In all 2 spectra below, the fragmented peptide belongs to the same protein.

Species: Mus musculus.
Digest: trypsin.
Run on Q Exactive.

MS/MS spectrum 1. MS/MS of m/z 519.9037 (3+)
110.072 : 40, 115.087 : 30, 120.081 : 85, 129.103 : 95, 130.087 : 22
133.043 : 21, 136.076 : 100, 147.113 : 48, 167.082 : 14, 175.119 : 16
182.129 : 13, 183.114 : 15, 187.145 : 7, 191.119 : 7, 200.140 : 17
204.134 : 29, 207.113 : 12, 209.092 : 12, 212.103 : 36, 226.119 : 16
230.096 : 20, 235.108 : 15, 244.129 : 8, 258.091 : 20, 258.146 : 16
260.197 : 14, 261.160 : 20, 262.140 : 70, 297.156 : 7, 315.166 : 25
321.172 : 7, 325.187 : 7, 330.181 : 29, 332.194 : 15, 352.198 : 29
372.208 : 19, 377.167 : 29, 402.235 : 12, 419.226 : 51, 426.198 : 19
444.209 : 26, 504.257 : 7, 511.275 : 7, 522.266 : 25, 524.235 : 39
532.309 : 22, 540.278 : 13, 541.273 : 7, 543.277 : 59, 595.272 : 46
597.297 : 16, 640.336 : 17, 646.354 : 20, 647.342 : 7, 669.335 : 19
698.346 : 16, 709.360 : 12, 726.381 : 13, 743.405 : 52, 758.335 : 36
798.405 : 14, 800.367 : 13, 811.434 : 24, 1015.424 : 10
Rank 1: ADKEVPC(cam)YAFDDK
Confidence: 99%
Fragment matches: 120.08 [imm. F], 129.10 [y1-H2O], 130.09 [y1-NH3], 133.04 [imm. C(cam)], 136.08 [imm. Y], 147.11 [y1], 207.11 [YA-CO internal], 230.10 [PC(cam)-CO internal], 235.11 [YA internal], 244.13 [y2-H2O], 258.09 [PC(cam) internal], 258.15 [KE internal], 262.14 [y2], 297.16 [b3-H2O], 315.17 [b3], 377.17 [y3], 426.20 [b4-H2O], 444.21 [b4], 524.24 [y4], 543.28 [b5], 595.27 [y5], 640.34 [b6], 758.34 [y6], 800.37 [b7], 1015.42 [y8]

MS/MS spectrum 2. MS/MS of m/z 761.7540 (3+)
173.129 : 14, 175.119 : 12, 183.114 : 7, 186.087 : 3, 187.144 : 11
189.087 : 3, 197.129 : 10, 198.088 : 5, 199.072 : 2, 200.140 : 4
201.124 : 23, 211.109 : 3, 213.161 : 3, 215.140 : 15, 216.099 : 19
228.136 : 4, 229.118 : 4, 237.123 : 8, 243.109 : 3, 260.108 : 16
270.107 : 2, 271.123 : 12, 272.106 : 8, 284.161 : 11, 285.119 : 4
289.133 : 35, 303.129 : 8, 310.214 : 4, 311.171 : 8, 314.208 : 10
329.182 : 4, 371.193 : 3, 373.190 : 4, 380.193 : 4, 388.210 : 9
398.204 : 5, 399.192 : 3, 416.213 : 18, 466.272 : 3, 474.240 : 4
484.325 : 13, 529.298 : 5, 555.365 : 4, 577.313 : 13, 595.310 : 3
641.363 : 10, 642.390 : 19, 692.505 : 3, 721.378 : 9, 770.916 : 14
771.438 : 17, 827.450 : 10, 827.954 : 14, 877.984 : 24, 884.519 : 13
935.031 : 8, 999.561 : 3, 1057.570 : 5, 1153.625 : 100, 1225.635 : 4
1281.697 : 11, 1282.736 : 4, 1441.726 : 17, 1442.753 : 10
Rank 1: ISTNITLVC(cam)KPGDLESAPVLR
Confidence: 99%
Fragment matches: 173.13 [a2], 175.12 [y1], 183.11 [b2-H2O], 187.14 [IT-CO internal], 189.09 [ST internal], 197.13 [PV internal], 198.09 [TN-H2O internal], 200.14 [NI-CO internal], 201.12 [b2], 213.16 [LV internal], 215.14 [IT internal], 216.10 [TN internal], 228.14 [NI internal], 229.12 [DL internal], 260.11 [VC(cam) internal], 270.11 [PGD internal], 284.16 [b3-H2O], 285.12 [STN-H2O internal], 289.13 [C(cam)K internal], 303.13 [STN internal], 310.21 [PVL internal], 311.17 [TNI-H2O internal], 314.21 [TLV internal], 329.18 [TNI internal], 373.19 [LVC(cam) internal], 398.20 [b4-H2O], 399.19 [b4-NH3], 416.21 [b4], 474.24 [TLVC(cam) internal], 484.33 [y4], 529.30 [b5], 555.37 [y5], 577.31 [y11²⁺], 641.36 [y12²⁺], 642.39 [y6], 721.38 [y13²⁺], 770.92 [y14²⁺], 771.44 [y7], 827.45 [y15²⁺], 827.95 [y15²⁺+i], 877.98 [y16²⁺], 884.52 [y8], 999.56 [y9], 1153.63 [y11], 1281.70 [y12], 1441.73 [y13]

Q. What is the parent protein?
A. Cation-independent mannose-6-phosphate receptor (Igf2r, Q07113).